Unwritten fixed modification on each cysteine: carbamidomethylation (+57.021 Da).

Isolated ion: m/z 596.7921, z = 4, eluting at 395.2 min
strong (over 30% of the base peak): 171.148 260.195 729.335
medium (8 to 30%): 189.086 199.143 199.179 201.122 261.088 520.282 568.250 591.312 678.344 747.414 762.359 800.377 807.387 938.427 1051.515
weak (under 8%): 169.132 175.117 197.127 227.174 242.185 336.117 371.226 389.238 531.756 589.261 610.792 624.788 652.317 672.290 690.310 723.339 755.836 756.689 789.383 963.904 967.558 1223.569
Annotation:
  171.148 a2
  189.086 int ST
  199.143 b2
  242.185 y2-H2O
  260.195 y2
  261.088 int ME
  336.117 int YGD
  371.226 y3-H2O
  389.238 y3
  520.282 y4
  591.312 y5
  678.344 y6
  729.335 y19³⁺
  762.359 y20³⁺
  789.383 b14²⁺
  807.387 y7
  938.427 y8
  1051.515 y9
  1223.569 y11
Candidates:
1. VVSTPRDDKYGDLMESAMELK 99%
Mods: none
Mass error: -0.3 ppm
Matched intensity: 72%
Neutral mass: 2383.139 Da

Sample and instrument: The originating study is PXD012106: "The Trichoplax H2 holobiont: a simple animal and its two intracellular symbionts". Species: Trichoplax sp. H2. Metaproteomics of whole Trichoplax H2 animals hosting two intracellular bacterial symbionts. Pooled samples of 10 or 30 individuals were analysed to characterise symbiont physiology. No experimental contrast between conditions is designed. Conditions of this sample: material: whole animals. Peptides were produced with trypsin as the protease. For these measurements the instrument was Q Exactive and fragmentation was done by HCD.